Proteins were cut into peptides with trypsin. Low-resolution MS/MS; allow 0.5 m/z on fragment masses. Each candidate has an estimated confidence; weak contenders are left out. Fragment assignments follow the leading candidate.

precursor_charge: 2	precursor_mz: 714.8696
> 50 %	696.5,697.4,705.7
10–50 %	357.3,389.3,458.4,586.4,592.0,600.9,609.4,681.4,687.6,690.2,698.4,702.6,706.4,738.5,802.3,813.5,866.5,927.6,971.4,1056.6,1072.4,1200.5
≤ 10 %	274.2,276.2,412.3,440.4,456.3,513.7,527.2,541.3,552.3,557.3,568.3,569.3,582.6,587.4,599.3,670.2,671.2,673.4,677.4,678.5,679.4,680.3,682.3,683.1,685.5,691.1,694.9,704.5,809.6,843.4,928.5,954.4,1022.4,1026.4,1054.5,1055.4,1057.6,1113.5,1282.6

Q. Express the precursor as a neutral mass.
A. From (m/z − 1.00728) × 2 we get 1427.725 Da.

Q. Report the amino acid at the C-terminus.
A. That is lysine (K).

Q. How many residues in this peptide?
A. Peptide length = 13 residues.

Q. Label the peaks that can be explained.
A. 357.3 -> y3 +PLK | 458.4 -> y4 +T | 586.4 -> y5 +Q | 813.5 -> y7 +VQ | 927.6 -> y8 +N | 1056.6 -> y9 +E | 274.2 -> b3 +SAD | 843.4 -> b8 | 971.4 -> b9 +Q | 1072.4 -> b10 +T | 1282.6 -> b12 +PL | 440.4 -> y4-H2O | 568.3 -> y5-H2O | 599.3 -> b6-NH3 | 954.4 -> b9-NH3 | 1054.5 -> b10-H2O | 1055.4 -> b10-NH3 | 569.3 -> y5-NH3 or y10-H2O++ | 697.4 -> y6-NH3 or b7-H2O | 705.7 -> p-H2O++ | 587.4 -> y5 isotope | 928.5 -> y8 isotope | 1057.6 -> y9 isotope

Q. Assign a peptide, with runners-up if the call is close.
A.
#1 SADVENVQQTPLK: 0.99